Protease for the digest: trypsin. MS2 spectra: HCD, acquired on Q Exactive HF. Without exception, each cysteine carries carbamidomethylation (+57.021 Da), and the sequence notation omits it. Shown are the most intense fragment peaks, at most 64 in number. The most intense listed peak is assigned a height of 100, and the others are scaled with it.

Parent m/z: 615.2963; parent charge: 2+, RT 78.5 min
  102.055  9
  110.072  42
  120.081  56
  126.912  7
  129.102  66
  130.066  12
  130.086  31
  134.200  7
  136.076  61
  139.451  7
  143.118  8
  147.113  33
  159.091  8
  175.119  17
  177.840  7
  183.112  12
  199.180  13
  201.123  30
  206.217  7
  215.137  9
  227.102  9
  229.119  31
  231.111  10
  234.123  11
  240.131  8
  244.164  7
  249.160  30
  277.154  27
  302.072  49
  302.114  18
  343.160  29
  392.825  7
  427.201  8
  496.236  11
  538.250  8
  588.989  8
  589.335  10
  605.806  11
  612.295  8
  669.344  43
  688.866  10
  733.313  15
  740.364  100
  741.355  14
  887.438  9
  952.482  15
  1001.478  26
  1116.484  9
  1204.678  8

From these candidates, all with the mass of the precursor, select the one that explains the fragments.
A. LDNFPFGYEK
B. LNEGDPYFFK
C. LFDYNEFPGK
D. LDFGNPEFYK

A, that is, LDNFPFGYEK.

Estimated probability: 99%
Matched peaks: 102.055 -> imm. E; 120.081 -> imm. F; 129.102 -> y1-H2O; 130.086 -> y1-NH3; 136.076 -> imm. Y; 147.113 -> y1; 201.123 -> a2; 229.119 -> b2; 343.160 -> b3; 496.236 -> y4; 740.364 -> y6; 887.438 -> y7; 1001.478 -> y8; 1116.484 -> y9